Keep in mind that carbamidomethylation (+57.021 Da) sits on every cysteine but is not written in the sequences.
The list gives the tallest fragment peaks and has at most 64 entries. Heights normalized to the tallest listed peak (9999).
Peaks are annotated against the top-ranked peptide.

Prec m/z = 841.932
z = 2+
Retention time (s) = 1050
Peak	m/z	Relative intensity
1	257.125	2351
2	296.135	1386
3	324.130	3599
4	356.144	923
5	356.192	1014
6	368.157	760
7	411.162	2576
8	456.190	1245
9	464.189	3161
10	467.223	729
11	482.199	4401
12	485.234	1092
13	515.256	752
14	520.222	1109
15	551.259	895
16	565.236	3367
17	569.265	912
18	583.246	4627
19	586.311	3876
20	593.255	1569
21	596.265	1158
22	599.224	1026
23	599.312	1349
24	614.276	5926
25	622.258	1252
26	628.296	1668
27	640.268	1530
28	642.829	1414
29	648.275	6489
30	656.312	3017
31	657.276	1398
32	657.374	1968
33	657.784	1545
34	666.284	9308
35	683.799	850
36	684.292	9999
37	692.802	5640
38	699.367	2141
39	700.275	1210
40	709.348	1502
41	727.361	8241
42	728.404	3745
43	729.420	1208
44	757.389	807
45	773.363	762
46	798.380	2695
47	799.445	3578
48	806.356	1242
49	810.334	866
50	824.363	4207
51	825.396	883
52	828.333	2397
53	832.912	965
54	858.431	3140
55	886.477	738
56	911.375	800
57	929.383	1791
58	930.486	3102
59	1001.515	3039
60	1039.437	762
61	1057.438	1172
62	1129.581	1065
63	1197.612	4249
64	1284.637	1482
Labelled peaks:
y7: 858.431
y10 +PEL: 1197.612
y10²⁺: 599.312
y11 +S: 1284.637
y11²⁺: 642.829
p-H2O²⁺: 832.912
Interpretation: VGLESPELPAEKEER
How sure: low, 60%
Measured neutral mass: 1681.849 Da

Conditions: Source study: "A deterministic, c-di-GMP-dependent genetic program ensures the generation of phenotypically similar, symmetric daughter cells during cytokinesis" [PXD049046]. The material is from Myxococcus xanthus. Experimental condition: material: cells; treatment: biotin 100 µM and cephalexin 35 µg/ml; time: 4 h; medium: 1% CTT liquid medium; extract: streptavidin enrichment of biotinylated proteins, on-bead tryptic digest. Protease used: trypsin. MS2 spectra: HCD, acquired on Orbitrap Exploris 480.